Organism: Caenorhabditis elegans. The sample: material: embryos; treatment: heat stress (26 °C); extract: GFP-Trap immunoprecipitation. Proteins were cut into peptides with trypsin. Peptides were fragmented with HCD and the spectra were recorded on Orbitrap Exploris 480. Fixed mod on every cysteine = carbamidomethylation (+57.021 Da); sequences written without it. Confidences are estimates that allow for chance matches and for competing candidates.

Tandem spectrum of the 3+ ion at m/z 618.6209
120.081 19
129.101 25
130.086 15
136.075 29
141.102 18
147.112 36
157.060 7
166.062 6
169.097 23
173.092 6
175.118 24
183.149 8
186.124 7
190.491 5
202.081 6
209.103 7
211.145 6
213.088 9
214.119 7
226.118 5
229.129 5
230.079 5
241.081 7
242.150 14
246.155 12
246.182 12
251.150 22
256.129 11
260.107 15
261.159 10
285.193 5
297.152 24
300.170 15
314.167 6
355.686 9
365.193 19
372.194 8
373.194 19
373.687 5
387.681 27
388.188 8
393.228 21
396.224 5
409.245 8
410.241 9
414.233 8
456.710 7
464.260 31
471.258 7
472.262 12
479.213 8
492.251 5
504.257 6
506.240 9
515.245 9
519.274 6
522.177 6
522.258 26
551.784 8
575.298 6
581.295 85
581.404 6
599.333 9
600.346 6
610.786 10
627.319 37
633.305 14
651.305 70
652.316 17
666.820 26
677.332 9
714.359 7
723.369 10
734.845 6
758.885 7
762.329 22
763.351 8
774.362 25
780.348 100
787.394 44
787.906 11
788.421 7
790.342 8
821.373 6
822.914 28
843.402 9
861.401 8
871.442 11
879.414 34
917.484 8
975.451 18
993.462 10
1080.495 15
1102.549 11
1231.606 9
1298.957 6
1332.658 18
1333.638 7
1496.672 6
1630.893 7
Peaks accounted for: 175.118 y1; 246.155 y2; 393.228 y3; 522.258 y4; 651.305 y5; 780.348 y6; 879.414 y7; 993.462 y8; 1080.495 y9; 251.150 b2; 365.193 b3; 464.260 b4; 627.319 b5; 314.167 b5++; 774.362 b6; 387.681 b6++; 861.401 b7; 975.451 b8; 229.129 y2-NH3; 504.257 y4-H2O; 633.305 y5-H2O; 762.329 y6-H2O; 479.213 b8-H2O++; 186.124 internal NV-CO; 202.081 internal SN; 214.119 internal NV; 120.081 immonium F; 136.075 immonium Y
Top candidate: IHNVYM[+15.9949]SNVEEEFAR (0.99)
Monoisotopic mass: 1852.8414 Da; Share of listed intensity explained: 42%; Protein's organism: Caenorhabditis elegans; Neutral mass: 1852.841 Da; Order not shown by the fragments: I1-H2